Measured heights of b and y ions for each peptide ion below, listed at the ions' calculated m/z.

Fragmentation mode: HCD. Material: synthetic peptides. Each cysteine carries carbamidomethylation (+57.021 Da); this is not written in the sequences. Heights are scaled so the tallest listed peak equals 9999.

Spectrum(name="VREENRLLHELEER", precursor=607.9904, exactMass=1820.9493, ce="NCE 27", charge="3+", ions={175.119: (2219, "y1"), 304.162: (5820, "y2"), 385.219: (250, "b3"), 392.707: (770, "b6^2+"), 463.241: (314, "y7^2+"), 505.791: (333, "b8^2+"), 514.262: (1598, "b4"), 546.288: (856, "y4"), 574.320: (369, "b9^2+"), 597.833: (303, "y9^2+"), 628.305: (242, "b5"), 638.841: (1621, "b10^2+"), 654.855: (2851, "y10^2+"), 675.331: (394, "y5"), 719.376: (486, "y11^2+"), 759.905: (9999, "b12^2+"), 783.897: (1317, "y12^2+"), 784.406: (1048, "b6"), 812.390: (353, "y6"), 824.426: (3327, "b13^2+")})

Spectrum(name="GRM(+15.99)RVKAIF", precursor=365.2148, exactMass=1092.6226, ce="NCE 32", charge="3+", ions={166.086: (9999, "y1"), 214.130: (204, "b2"), 259.137: (386, "b4^2+"), 279.170: (288, "y2"), 308.671: (105, "b5^2+"), 350.207: (572, "y3"), 367.240: (4072, "y6^2+"), 372.719: (2185, "b6^2+"), 408.237: (4421, "b7^2+"), 464.779: (1300, "b8^2+"), 478.302: (62, "y4"), 616.335: (168, "b5"), 815.467: (190, "b7")})

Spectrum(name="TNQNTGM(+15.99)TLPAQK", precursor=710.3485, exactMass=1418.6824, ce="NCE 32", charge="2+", ions={147.113: (573, "y1"), 216.098: (1406, "b2"), 275.171: (744, "y2"), 344.156: (792, "b3"), 346.208: (635, "y3"), 443.261: (9999, "y4"), 458.199: (336, "b4"), 481.752: (61, "y9^2+"), 556.345: (711, "y5"), 559.247: (190, "b5"), 602.803: (110, "y11^2+"), 616.269: (185, "b6"), 657.393: (794, "y6"), 763.304: (53, "b7"), 804.428: (287, "y7"), 861.450: (1164, "y8"), 864.352: (61, "b8"), 962.498: (877, "y9"), 977.436: (114, "b9"), 1076.541: (976, "y10"), 1204.599: (181, "y11")})

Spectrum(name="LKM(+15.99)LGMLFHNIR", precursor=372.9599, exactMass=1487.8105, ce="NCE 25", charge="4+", ions={175.119: (1120, "y1"), 195.114: (577, "b3^2+"), 242.186: (1539, "b2"), 251.657: (93, "b4^2+"), 267.157: (144, "y6^3+"), 270.156: (5395, "y4^2+"), 280.167: (137, "b5^2+"), 288.203: (890, "y2"), 310.837: (258, "y7^3+"), 343.690: (5800, "y5^2+"), 389.222: (1268, "b3"), 400.232: (6957, "y6^2+"), 402.246: (4357, "y3"), 416.551: (188, "y10^3+"), 459.249: (9999, "y11^3+"), 465.753: (4091, "y7^2+"), 494.263: (5131, "y8^2+"), 502.306: (205, "b4"), 539.305: (6401, "y4"), 544.293: (115, "b9^2+"), 550.805: (1492, "y9^2+"), 559.327: (900, "b5"), 624.323: (983, "y10^2+"), 686.373: (5361, "y5"), 688.370: (354, "y11^2+"), 690.368: (980, "b6"), 799.457: (1305, "y6"), 803.452: (177, "b7"), 930.498: (91, "y7"), 987.519: (349, "y8")})

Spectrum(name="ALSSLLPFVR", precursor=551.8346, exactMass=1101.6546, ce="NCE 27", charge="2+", ions={175.119: (602, "y1"), 185.128: (3640, "b2"), 272.160: (965, "b3"), 359.193: (799, "b4"), 421.256: (239, "y3"), 472.277: (847, "b5"), 516.316: (315, "y9^2+"), 518.309: (8578, "y4"), 585.361: (259, "b6"), 631.393: (5566, "y5"), 744.477: (4802, "y6"), 831.509: (3254, "y7"), 918.541: (9999, "y8")})

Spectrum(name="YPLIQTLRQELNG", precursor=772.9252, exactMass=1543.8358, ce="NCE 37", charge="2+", ions={190.082: (874, "y2"), 261.123: (9999, "b2"), 374.207: (6064, "b3"), 716.369: (742, "y6"), 829.453: (1266, "y7"), 930.500: (4716, "y8"), 1058.559: (8676, "y9"), 1171.643: (6323, "y10"), 1242.684: (2419, "b10"), 1284.727: (4121, "y11")})

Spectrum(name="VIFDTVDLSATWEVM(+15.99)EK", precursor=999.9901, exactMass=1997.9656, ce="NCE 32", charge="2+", ions={147.113: (1197, "y1"), 213.160: (9999, "b2"), 423.191: (6078, "y3"), 475.255: (2478, "b4"), 522.259: (4907, "y4"), 576.303: (2452, "b5"), 651.302: (2676, "y5"), 837.381: (2485, "y6"), 938.429: (3479, "y7"), 1009.466: (3833, "y8"), 1096.498: (6620, "y9"), 1209.582: (2629, "y10"), 1324.609: (6830, "y11"), 1423.677: (2407, "y12"), 1524.725: (1570, "y13"), 1639.752: (1340, "y14"), 1786.820: (1554, "y15")})

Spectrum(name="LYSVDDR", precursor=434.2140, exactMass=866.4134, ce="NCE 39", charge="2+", ions={175.119: (6357, "y1"), 277.155: (477, "b2"), 290.146: (9999, "y2"), 405.173: (933, "y3"), 504.241: (679, "y4"), 591.273: (6415, "y5"), 754.337: (1863, "y6")})